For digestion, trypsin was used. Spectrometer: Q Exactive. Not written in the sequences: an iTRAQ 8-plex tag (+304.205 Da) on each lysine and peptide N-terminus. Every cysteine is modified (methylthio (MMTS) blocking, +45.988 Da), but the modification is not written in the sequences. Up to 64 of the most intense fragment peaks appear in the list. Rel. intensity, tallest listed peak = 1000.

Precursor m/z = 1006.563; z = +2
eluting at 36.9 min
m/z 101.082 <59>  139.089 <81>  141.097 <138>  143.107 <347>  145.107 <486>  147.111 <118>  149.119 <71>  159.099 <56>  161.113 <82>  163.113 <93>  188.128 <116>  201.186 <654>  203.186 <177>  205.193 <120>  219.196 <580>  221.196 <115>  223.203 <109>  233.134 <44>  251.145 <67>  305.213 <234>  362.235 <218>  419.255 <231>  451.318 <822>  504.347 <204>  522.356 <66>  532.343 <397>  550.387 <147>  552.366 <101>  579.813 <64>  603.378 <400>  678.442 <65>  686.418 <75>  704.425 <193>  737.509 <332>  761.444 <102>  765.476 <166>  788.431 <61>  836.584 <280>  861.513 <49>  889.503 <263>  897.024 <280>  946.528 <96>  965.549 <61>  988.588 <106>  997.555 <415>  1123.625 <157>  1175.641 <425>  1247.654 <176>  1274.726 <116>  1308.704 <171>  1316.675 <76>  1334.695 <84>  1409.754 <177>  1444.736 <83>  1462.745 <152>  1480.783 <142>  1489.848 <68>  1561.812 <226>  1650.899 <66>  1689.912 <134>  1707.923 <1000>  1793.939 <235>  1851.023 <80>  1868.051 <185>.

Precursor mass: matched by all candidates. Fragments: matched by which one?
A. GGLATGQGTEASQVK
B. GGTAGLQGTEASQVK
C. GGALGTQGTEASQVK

Best fit: A

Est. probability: 0.99
Assigned peaks: 451.318 = y1; 550.387 = y2; 678.442 = y3; 765.476 = y4; 965.549 = y6; 1123.625 = y8; 1308.704 = y10; 1409.754 = y11; 1480.783 = y12; 1650.899 = y14; 362.235 = b1; 419.255 = b2; 532.343 = b3; 603.378 = b4; 704.425 = b5; 761.444 = b6; 889.503 = b7; 946.528 = b8; 1247.654 = b11; 1334.695 = b12; 1462.745 = b13; 1561.812 = b14; 788.431 = y13-H2O^2+; 686.418 = b5-H2O; 1316.675 = b12-H2O; 1444.736 = b13-H2O; 504.347 = a3; 861.513 = a7; 997.555 = precursor-H2O^2+; 305.213 = intact tag